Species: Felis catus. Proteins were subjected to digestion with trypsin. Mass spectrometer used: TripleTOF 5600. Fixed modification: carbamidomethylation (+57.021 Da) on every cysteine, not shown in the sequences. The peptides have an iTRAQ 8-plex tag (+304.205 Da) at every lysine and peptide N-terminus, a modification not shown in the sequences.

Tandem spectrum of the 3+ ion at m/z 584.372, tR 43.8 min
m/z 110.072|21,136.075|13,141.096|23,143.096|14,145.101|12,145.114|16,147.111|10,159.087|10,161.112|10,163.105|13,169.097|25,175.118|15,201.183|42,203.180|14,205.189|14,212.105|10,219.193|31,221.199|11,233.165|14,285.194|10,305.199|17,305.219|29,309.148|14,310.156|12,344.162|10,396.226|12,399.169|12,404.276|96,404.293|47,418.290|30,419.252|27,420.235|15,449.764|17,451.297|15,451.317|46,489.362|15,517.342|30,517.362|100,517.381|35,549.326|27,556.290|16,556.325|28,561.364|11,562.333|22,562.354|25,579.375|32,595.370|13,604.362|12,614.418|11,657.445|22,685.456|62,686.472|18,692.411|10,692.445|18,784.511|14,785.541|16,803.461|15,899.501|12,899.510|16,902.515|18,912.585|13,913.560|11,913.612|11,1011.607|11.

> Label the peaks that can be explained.
y1 (451.317), y2 (579.375), b1 (404.276), b2 (517.362), b3 (614.418), b4 (685.456), b5 (784.511), b6 (912.585), y2-H2O (561.364), y2-NH3 (562.354), a2 (489.362), int PAVQ (396.226)

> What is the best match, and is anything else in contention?
VLPAVQFLQK, 0.99

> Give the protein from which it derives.
PWP2 small subunit processome component (PWP2, A0ABI7YXD3), residues 958 to 967.

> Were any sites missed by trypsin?
No missed cleavages.